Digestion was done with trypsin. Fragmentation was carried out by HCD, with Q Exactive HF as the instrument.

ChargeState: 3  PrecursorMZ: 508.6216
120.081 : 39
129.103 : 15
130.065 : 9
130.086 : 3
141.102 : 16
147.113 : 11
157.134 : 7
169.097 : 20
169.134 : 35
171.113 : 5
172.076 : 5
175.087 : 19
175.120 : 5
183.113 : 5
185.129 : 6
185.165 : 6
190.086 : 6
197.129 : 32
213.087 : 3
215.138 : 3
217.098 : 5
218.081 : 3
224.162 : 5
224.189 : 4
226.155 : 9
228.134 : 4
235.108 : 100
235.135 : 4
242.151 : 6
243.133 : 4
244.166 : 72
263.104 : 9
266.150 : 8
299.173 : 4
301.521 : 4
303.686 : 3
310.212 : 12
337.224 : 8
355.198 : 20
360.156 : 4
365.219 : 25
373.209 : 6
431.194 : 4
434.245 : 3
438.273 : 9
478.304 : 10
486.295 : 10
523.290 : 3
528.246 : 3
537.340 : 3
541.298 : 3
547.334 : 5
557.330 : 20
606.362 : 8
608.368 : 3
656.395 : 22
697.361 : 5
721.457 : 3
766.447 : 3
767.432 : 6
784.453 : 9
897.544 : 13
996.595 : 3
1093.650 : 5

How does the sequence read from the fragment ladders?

Precursor neutral mass is 1522.843 Da (m/z 508.6216, charge state 3+).

The y series is read from the C-terminus and starts from water plus a proton (19.018):
y1 147.113: +128.095 = K
y2 244.166: +97.053 = P
y3 373.209: +129.043 = E
y4 486.295: +113.086 = L/I
y5 557.330: +71.035 = A
y6 656.395: +99.065 = V
y7 784.453: +128.058 = Q
y8 897.544: +113.091 = L/I
Remainder from the last y ion to MH+: 626.31 = an unresolved gap

b ladder (N-terminus first), start = proton (1.007):
b2 263.104: +262.097 = tentatively D + F, or M + M, order unknown
b3 360.156: +97.052 = P
b4 431.194: +71.038 = A
b5 528.246: +97.052 = P

Given the precursor mass, the b ion at 528.246 and the y ion at 897.544 break bonds that are 99.07 apart: V

Together the steps give (262.097 Da)PAPVLQVALEPK, with each open stretch written as its mass. Leu and Ile weigh the same, so both are written L.

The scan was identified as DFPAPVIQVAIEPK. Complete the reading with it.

262.097 Da is DF, whose residues add up to 262.095.
Its calculated mass is 1522.840 Da, and the precursor gives 1522.843.

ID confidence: 99%
Assigned peaks: 235.108 a2; 244.166 y2; 120.081 F immonium; 169.134 int. PV-CO; 197.129 int. PV; 365.219 int. PAPV; 656.395 y6; 355.198 y3-H2O; 169.097 int. PA; 557.330 y5; 141.102 int. PA-CO; 129.103 y1-H2O; 897.544 y8; 310.212 int. PVI; 147.113 y1; 478.304 int. PAPVI; 486.295 y4; 263.104 b2; 226.155 y2-H2O; 784.453 y7; 438.273 int. PVIQ; 606.362 int. PAPVIQ; 266.150 int. PAP; 157.134 int. AI-CO; 767.432 y7-NH3; 185.129 int. AI; 373.209 y3; 242.151 int. IQ; 547.334 y10²⁺; 171.113 int. VA; 243.133 int. IE; 235.135 y4-NH3²⁺; 299.173 int. QVA; 228.134 int. QV; 360.156 b3; 431.194 b4; 537.340 int. PVIQV; 215.138 int. IE-CO; 130.086 y1-NH3; 528.246 b5; 766.447 y7-H2O